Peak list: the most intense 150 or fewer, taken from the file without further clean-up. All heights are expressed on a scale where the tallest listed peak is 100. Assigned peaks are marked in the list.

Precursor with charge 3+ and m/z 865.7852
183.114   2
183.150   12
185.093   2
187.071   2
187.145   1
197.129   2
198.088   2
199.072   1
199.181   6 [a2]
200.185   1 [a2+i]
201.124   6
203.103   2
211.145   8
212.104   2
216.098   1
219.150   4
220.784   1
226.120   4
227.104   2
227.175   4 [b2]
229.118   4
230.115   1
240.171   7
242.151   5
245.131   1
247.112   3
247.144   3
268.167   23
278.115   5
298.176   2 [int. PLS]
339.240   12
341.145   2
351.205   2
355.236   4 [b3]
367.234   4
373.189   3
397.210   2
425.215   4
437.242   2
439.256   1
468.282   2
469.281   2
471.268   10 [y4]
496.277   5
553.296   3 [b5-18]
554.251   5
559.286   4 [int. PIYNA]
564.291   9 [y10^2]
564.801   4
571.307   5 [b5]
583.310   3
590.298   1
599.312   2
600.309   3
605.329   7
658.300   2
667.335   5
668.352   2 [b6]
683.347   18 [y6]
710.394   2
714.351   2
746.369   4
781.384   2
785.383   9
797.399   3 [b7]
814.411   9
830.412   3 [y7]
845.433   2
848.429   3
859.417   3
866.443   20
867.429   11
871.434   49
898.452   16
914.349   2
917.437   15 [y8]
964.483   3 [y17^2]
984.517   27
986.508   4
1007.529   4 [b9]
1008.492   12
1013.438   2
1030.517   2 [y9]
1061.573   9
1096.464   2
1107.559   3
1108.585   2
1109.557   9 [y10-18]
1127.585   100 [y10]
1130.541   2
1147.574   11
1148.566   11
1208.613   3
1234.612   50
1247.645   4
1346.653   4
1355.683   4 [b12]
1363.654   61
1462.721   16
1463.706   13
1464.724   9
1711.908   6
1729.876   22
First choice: LIQSEPEPIYNAIPLSFPDAQPR, 0.99
Modifications: none | Formula: C119H183N29O36 | Theoretical neutral mass: 2594.3381 Da | Share of listed intensity explained: 27% | Backbone bonds with an ion: 13 of 22 | Neutral mass: 2594.334 Da

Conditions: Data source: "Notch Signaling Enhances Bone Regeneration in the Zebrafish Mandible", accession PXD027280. Organism(s): Danio rerio. Sample conditions: material: regenerating mandible tissue. Proteolytic enzyme: trypsin. MS instrument: Q Exactive HF. Fragment m/z values are singly charged equivalents where a charge could be assigned, and as recorded otherwise.